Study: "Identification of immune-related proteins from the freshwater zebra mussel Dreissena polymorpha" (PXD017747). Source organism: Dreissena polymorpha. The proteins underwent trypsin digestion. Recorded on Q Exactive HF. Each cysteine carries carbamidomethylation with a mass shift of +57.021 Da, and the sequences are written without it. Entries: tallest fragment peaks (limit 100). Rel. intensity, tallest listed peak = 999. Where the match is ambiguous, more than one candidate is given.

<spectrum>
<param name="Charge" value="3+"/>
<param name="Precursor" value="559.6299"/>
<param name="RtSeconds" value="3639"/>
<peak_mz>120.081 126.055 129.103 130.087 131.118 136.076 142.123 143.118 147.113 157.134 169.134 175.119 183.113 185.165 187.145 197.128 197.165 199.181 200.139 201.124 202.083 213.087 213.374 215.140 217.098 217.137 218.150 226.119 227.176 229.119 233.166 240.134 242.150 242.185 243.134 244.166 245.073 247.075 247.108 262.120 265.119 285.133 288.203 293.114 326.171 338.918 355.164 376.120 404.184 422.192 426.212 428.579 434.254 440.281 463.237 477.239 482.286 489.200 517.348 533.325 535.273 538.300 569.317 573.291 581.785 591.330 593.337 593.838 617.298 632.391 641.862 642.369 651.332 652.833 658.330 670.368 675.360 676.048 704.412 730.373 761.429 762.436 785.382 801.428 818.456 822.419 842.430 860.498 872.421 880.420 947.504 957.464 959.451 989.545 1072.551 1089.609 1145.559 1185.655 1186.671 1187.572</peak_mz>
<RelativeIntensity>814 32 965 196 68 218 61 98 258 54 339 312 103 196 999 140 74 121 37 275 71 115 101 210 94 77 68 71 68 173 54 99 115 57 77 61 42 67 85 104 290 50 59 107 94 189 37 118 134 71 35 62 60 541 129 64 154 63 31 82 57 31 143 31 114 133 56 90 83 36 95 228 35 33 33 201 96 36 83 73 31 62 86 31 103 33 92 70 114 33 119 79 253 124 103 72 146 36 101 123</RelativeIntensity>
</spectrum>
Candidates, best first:
#1 KLMDEIENLKNMAK (confidence 90%)
PTMs: none
Intensity explained: 21%
Bonds covered: 10 of 13
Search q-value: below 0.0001
Protein: Endoplasmic reticulum transmembrane protein (DPMN_005092, A0A9D4MSU0)
Species: Dreissena polymorpha
Residues whose order the peaks leave open: K1-L2, D4-E5, N11-M12
Interpreted peaks: y(1) (147.113), y(2) (218.150), y(4) (463.237), y(5) (591.330), y(6) (704.412), y(7) (818.456), y(8) (947.504), y(11)++ (652.833), b(2) (242.185), b(5) (617.298), b(6) (730.373), y(1)-H2O (129.103), y(1)-NH3 (130.087), y(2)-H2O (200.139), y(2)-NH3 (201.124), y(7)-NH3 (801.428), b(9)-NH3++ (535.273)
Another precursor seems to contribute: EYVPPVEVEVVMKR/3 at m/z 558.64, with y(1) (175.119), b(2) (293.114), y(3) (434.254), y(4) (533.325), y(5) (632.391), y(6) (761.429), y(7) (860.498), y(8) (989.545)